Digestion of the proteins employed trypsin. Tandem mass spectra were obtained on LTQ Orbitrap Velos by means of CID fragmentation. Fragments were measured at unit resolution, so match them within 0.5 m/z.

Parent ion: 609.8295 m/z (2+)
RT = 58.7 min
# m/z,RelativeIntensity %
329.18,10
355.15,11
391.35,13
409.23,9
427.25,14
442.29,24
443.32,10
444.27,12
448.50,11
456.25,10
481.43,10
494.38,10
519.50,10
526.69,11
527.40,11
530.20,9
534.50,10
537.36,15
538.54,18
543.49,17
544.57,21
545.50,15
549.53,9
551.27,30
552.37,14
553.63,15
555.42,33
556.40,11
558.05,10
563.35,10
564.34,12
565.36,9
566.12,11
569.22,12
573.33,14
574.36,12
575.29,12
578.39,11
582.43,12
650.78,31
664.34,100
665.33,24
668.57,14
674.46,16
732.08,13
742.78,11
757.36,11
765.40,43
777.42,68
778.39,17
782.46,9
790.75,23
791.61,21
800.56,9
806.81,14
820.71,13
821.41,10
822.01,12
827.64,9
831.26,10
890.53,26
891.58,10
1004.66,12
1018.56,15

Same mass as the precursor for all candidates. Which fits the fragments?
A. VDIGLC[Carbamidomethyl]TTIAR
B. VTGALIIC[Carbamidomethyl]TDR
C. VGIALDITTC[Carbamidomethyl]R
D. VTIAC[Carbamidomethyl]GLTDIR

Option B: VTGALIIC[Carbamidomethyl]TDR.

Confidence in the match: secure
Fragment matches: 391.35 is y3, 551.27 is y4, 664.34 is y5, 777.42 is y6, 890.53 is y7, 481.43 is y8^2, 1018.56 is y9, 329.18 is b4, 442.29 is b5, 555.42 is b6, 668.57 is b7, 537.36 is b6-18, 443.32 is b5 13C, 552.37 is y4 13C, 556.40 is b6 13C, 665.33 is y5 13C, 778.39 is y6 13C, 891.58 is y7 13C